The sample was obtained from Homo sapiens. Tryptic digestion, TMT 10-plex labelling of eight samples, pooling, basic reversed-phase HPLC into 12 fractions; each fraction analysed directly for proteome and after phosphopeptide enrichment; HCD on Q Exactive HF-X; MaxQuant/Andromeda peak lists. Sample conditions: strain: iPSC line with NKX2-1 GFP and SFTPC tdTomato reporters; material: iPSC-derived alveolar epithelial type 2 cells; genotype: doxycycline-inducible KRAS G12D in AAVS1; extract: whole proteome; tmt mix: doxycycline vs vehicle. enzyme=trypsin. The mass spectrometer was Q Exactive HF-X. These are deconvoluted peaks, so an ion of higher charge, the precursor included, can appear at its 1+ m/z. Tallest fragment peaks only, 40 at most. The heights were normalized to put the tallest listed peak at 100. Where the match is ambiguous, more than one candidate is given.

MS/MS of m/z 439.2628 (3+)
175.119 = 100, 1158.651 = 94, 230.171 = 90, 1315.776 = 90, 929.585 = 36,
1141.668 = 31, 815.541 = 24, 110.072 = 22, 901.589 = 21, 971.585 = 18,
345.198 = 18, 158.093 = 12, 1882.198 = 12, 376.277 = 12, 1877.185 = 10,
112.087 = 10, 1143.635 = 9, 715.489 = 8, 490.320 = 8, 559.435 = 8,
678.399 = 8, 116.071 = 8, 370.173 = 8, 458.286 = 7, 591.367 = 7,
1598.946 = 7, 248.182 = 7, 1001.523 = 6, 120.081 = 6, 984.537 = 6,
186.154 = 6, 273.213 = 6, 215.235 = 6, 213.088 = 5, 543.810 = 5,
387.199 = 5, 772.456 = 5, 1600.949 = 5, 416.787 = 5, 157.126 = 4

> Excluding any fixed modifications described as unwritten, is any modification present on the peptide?
Yes, the peptide is modified: a TMT 6/10/11-plex tag on the N-terminus and a TMT 6/10/11-plex tag on K3.

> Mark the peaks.
175.119 y1 +R; 387.199 y3 +PD; 971.585 y6 +LK(tmt)N; 345.198 b1 +(tmt)-D; 458.286 b2 +L; 815.541 b3 +K(tmt); 929.585 b4 +N; 1141.668 b6 +PD; 158.093 y1-NH3; 370.173 y3-NH3; 901.589 a4; 1315.776 precursor; 112.087 immonium R-NH3; 230.171 cleaved tag

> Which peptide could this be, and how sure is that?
{"(tmt)-DLK(tmt)NPDR": "95%"}

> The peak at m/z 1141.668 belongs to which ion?
The peak at m/z 1141.668 is b6: the first 6 residues (DLKNPD), charge 1+.

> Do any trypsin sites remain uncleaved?
n = 1; after K3.

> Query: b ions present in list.
b1, b2, b3, b4 and b6.

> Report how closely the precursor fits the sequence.
The error is +0.3 ppm relative to the theoretical m/z of 439.2627.